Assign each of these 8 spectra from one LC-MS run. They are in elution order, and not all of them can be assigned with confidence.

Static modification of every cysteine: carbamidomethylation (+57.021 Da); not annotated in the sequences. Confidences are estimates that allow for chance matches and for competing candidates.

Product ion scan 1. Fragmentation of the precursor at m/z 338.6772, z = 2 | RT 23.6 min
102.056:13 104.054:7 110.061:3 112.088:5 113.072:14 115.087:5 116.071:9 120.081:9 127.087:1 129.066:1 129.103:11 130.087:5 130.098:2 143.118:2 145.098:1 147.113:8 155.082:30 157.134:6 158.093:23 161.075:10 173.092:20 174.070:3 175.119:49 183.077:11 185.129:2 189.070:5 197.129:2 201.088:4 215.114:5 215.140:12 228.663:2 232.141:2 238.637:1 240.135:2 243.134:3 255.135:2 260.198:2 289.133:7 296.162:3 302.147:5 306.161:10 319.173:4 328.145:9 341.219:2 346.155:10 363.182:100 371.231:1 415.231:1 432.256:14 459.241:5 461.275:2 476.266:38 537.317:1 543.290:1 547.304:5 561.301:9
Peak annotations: none
Peptide: no peptide assigned

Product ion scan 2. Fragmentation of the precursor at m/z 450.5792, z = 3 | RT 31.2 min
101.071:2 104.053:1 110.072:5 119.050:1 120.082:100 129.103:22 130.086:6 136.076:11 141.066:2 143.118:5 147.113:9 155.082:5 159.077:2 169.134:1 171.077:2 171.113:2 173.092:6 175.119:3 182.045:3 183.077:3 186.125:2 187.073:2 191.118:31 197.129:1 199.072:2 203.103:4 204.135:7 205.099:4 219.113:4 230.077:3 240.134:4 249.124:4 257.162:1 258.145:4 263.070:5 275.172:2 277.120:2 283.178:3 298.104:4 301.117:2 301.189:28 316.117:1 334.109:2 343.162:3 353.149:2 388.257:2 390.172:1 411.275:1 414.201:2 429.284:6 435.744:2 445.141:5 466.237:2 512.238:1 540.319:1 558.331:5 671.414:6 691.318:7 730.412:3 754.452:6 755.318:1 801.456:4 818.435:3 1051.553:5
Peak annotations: none
Peptide: no peptide assigned

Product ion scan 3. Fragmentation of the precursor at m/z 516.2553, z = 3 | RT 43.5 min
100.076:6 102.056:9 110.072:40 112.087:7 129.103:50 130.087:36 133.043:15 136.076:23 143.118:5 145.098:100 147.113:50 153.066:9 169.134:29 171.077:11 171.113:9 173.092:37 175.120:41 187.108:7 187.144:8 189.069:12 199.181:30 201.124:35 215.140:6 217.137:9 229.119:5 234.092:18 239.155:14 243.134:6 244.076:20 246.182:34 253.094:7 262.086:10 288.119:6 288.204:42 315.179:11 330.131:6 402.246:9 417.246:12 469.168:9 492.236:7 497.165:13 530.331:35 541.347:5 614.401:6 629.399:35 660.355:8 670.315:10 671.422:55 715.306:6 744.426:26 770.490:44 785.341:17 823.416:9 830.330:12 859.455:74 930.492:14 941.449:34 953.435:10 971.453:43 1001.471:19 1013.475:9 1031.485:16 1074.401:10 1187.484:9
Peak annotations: none
Peptide: no confident match
Several fragments fit a peptide of similar m/z: TADDVLEIR/2 at m/z 516.28, with b2 173.092, y1 175.120, b3 288.119, y2 288.204, y3 417.246, y4 530.331, y5 629.399, y6 744.426, y7 859.455, y8 930.492

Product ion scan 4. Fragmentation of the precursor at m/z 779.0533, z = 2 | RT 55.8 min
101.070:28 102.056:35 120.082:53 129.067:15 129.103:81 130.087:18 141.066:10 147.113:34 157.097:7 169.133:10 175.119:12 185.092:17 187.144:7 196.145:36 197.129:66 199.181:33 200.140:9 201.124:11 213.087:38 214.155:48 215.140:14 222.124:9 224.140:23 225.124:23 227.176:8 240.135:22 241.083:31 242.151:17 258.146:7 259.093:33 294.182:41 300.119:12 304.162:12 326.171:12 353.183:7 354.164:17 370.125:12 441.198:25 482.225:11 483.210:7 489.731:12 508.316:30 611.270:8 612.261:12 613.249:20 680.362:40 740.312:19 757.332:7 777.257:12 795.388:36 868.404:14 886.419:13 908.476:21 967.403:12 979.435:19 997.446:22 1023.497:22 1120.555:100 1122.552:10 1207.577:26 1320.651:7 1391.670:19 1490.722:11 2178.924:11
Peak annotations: none
Peptide: no peptide assigned
Several fragments fit a peptide of similar m/z: QLEEEEKQLSPDLDGDTLFK/3 at m/z 778.72, with y1 147.113, b2 242.151, y2 294.182, y4 508.316, y6 680.362, y7 795.388, b7 886.419, y8 908.476, y9 1023.497, y10 1120.555, y11 1207.577

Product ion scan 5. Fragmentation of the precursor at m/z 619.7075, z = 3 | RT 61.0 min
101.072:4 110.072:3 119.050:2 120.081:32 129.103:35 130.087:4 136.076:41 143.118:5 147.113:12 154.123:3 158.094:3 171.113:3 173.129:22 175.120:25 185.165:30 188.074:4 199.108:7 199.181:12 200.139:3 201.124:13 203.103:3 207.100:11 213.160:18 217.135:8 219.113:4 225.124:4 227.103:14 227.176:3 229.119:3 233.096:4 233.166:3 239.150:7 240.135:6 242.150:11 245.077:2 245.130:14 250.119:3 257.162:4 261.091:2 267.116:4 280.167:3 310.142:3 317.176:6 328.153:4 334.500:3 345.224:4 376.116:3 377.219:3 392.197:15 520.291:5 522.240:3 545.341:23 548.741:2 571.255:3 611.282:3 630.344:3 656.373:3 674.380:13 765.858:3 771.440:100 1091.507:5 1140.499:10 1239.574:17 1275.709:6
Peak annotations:
- 175.120: y1
- 345.224: y3
- 545.341: y5
- 674.380: y6
- 771.440: y7
- 1275.709: y11
- 213.160: b2
- 158.094: y1-NH3
- 257.162: y2-NH3
- 656.373: y6-H2O
- 377.219: y7-H2O 2+
- 185.165: a2
- 143.118: int(VA-CO)
- 171.113: int(VA)
- 173.129: int(TV-CO)
- 199.108: int(PE-CO)
- 199.181: int(LI-CO)
- 201.124: int(TV)
- 217.135: int(PF-CO)
- 227.103: int(PE)
- 227.176: int(LI)
- 242.150: int(IQ)
- 245.130: int(PF)
- 392.197: int(PFF)
- 520.291: int(KPFF)
- 101.072: immonium Q
- 120.081: immonium F
Peptide: VLIQKPFFIPETVAVR
Match confidence: good, 90%
Alternatives: none

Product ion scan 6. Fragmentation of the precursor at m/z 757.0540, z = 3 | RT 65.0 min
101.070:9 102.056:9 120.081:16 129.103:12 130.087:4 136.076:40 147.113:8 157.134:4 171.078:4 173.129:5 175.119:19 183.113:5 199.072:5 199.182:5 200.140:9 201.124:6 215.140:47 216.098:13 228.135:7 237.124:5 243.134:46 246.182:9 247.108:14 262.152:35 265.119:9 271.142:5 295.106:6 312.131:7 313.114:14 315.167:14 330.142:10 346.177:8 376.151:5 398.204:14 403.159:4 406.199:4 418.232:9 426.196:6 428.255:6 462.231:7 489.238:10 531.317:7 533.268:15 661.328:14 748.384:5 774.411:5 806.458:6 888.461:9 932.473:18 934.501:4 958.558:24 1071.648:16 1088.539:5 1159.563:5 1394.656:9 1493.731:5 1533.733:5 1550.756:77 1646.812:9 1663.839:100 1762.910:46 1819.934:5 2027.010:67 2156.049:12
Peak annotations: none
Peptide: unknown
Several fragments fit a peptide of similar m/z: QSNIISINLLGDVK/2 at m/z 757.44, with y1 147.113, b2 216.098, y2 246.182, b3 330.142, y4 418.232, y5 531.317, y9 958.558, y10 1071.648

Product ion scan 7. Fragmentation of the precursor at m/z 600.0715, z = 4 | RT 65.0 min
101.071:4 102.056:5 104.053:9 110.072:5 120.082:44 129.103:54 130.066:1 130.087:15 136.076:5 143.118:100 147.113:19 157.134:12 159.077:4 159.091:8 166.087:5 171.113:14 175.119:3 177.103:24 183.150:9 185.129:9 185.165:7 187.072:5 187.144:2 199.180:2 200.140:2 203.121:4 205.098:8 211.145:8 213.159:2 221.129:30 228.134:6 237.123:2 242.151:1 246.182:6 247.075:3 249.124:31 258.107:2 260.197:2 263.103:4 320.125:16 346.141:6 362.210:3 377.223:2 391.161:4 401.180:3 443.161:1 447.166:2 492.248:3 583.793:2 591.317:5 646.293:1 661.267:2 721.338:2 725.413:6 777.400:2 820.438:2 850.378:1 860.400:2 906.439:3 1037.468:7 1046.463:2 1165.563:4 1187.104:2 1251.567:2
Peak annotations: none
Peptide: no peptide assigned
Several fragments fit a peptide of similar m/z: GIGFDAAKMEWVDMVK/3 at m/z 599.63, with y1 147.113, b2 171.113, b3 228.134, y2 246.182, y3 377.223, y4 492.248, y5 591.317, y6 777.400, y7 906.439

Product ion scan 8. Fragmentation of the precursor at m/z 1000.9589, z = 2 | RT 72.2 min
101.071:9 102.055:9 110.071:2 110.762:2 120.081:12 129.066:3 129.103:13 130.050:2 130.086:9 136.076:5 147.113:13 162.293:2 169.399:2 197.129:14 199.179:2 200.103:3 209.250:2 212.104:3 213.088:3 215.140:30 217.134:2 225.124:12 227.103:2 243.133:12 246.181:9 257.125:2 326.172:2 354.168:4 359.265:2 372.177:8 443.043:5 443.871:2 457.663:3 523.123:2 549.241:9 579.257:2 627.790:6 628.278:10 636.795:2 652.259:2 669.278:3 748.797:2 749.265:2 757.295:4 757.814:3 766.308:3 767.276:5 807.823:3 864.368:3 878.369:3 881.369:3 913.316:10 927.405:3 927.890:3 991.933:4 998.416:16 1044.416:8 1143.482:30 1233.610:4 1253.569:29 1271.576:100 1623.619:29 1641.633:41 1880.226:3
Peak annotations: none
Peptide: no peptide assigned

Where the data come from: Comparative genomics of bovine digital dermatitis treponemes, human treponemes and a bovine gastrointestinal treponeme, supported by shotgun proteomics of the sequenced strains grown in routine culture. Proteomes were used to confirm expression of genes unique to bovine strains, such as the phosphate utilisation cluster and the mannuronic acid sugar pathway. The proteins had been digested by trypsin. Source instrument: Q Exactive.